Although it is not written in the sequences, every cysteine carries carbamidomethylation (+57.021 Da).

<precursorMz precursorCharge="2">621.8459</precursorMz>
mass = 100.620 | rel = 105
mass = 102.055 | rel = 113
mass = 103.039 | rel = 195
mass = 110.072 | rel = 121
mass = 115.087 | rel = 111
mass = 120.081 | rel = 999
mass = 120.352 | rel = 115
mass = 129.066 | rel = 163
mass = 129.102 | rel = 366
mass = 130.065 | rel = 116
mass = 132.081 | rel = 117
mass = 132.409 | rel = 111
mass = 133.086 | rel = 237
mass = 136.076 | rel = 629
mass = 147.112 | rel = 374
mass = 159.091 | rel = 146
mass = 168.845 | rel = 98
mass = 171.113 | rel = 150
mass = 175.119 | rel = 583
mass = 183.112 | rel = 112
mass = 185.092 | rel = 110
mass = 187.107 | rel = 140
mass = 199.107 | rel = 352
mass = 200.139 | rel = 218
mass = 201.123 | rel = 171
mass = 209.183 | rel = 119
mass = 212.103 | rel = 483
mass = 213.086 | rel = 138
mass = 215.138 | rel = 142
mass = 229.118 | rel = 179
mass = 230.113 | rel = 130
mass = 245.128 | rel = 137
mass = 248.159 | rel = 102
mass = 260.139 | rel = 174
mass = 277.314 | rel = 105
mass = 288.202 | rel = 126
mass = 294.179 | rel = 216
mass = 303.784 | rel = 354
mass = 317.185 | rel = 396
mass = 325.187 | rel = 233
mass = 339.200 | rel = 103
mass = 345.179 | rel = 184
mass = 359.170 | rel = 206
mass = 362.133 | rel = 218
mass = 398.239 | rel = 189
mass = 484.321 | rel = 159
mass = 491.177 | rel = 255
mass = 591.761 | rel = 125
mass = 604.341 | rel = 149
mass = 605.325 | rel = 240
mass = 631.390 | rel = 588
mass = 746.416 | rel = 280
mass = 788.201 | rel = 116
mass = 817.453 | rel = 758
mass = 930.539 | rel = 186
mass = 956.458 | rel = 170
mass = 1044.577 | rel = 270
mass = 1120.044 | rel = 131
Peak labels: y1 +R at 175.119 | y2 +L at 288.202 | y4 +PV at 484.321 | y5 +F at 631.390 | y6 +D at 746.416 | y7 +A at 817.453 | y8 +I at 930.539 | y9 +N at 1044.577 | b2 +TP at 199.107 | a2 at 171.113 | PNI internal at 325.187 | F immonium at 120.081
First choice: TPNIADFPVLR
Estimated confidence: 0.99
Mods: none
Formula: C57H91N15O16
Theoretical neutral mass: 1241.6768 Da
Intensity explained: 35%
Bond coverage: 8 of 10
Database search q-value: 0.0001
Protein match: Uncharacterized protein LOC116293226 (LOC116293226, A0A6P8HL56)

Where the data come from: The biological material was derived from Actinia fragacea. The sample: material: nematocysts; extract: SDT buffer protein extract, trypsin digest. Enzymatic digestion was performed using trypsin. Data acquired on Q Exactive HF.